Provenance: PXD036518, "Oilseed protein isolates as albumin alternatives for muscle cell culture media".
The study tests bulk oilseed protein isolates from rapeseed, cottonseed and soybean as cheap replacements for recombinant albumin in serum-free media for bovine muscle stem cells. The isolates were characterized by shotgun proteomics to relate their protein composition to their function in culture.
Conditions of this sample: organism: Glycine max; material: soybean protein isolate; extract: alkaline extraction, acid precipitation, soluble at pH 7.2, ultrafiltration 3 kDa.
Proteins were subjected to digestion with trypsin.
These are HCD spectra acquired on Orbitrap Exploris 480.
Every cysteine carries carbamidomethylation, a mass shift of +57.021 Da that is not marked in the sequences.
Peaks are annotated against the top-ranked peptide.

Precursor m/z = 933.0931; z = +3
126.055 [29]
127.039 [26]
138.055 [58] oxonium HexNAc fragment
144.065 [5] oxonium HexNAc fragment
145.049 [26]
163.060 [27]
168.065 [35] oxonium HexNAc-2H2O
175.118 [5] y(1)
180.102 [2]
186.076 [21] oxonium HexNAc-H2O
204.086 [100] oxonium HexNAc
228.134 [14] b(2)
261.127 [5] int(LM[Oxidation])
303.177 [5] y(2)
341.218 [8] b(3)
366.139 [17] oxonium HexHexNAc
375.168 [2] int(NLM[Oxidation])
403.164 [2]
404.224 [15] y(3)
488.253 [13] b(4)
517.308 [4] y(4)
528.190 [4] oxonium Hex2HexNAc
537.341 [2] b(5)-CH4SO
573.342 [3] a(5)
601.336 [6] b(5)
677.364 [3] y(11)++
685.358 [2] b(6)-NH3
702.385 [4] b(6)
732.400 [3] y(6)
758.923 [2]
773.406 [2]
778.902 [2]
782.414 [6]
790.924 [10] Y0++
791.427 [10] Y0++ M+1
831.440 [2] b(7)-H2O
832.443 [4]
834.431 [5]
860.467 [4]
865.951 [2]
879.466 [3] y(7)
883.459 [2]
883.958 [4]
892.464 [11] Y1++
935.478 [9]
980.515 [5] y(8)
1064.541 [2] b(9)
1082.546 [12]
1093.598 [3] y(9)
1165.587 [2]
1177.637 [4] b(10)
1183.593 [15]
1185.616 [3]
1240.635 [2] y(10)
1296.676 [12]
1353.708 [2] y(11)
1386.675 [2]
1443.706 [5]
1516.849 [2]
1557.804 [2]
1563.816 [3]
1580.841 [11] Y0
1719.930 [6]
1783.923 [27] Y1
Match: LNLM[Oxidation]LTFTN[Glycan:HexNAc2Hex5]ITQR
Estimated confidence: very likely
Mods: oxidation on M4 and an N-glycan of composition HexNAc2Hex5 on N9
Molecular formula: C115H193N21O56S
Monoisotopic mass: 2796.2621 Da
Precursor error: -1.6 ppm
Intensity explained: 66%
Backbone bonds with an ion: 10 of 12
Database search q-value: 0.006
Measured neutral mass: 2796.257 Da
Stretches of unproven order: L1-N2, T8-N9